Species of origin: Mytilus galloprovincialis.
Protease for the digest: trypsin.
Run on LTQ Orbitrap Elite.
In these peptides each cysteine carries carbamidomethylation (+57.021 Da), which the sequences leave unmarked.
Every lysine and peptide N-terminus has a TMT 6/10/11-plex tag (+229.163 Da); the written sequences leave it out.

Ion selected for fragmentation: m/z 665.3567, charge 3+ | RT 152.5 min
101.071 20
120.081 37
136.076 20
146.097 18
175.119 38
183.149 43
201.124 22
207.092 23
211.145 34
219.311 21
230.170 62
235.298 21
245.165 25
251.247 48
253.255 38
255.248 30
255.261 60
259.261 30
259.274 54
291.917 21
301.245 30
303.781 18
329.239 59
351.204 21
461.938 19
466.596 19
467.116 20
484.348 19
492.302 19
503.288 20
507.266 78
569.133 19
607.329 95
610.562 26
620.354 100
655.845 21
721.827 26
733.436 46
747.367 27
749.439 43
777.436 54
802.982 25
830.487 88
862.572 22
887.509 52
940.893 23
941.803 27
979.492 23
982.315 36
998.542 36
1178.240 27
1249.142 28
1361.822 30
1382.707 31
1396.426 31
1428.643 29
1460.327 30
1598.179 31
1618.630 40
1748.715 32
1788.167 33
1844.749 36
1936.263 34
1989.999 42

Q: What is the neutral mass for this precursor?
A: 1993.048 Da, calculated as (m/z − 1.00728) × 3.

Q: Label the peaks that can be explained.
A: 175.119 y1; 507.266 y4; 620.354 y5; 733.436 y6; 830.487 y7; 887.509 y8; 329.239 b1; 492.302 b2; 607.329 b3; 777.436 b5; 979.492 b7; 998.542 y9-NH3; 301.245 a1; 749.439 a5; 101.071 imm Q; 120.081 imm F; 136.076 imm Y; 230.170 intact tag

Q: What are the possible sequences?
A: VYDGISDQGPLLANFR
How sure: 0.99

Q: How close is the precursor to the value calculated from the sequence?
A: The computed m/z is 665.3563; the error is therefore +0.5 ppm.

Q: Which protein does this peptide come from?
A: CUB domain-containing protein (MGAL_10B088625, A0A8B6EH01), residues 185 to 200.